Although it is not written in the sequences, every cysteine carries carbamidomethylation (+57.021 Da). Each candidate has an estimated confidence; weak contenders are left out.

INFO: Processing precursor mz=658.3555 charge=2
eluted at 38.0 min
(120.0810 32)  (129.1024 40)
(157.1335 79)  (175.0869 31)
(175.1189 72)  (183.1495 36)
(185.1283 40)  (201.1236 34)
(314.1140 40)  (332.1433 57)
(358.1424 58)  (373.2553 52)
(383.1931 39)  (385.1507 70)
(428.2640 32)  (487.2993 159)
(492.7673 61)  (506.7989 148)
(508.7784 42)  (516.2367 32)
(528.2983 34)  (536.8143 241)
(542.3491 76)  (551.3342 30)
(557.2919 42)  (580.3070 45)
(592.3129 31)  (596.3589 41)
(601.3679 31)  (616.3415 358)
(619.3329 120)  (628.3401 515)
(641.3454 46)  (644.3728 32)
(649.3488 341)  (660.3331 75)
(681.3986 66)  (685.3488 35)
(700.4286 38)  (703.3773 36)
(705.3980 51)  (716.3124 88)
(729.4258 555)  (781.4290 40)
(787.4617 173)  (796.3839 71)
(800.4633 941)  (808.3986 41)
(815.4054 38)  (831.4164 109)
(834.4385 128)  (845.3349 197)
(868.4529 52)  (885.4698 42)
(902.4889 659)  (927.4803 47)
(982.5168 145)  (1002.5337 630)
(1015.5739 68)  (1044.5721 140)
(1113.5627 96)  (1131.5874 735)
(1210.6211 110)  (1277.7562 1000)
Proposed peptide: AIEW(ox)AIENVVR [90%]
Modified residues: oxidation on W4
Precursor error: +2.5 ppm
Explained intensity: 44%
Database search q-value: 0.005
Assignments: a(2) at 157.1335, y(1) at 175.1189, b(2) at 185.1283, y(3) at 373.2553, y(4) at 487.2993, y(8)-H2O^2 at 492.7673, y(9)-H2O^2 at 557.2919, y(5) at 616.3415, prec-H2O^2 at 649.3488, y(6) at 729.4258, y(7) at 800.4633, y(8) at 1002.5337, y(9)-H2O at 1113.5627, y(9) at 1131.5874

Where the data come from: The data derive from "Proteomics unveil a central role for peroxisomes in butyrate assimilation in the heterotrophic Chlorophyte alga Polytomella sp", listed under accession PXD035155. Material from Polytomella sp. SAG 198.80 was analysed. The sample: strain: SAG 198.80; material: cells; medium: HBP medium with butyrate (1 gC/L); time: exponential growth phase. For digestion, trypsin was used. The mass spectrometer used for acquisition was Q Exactive HF.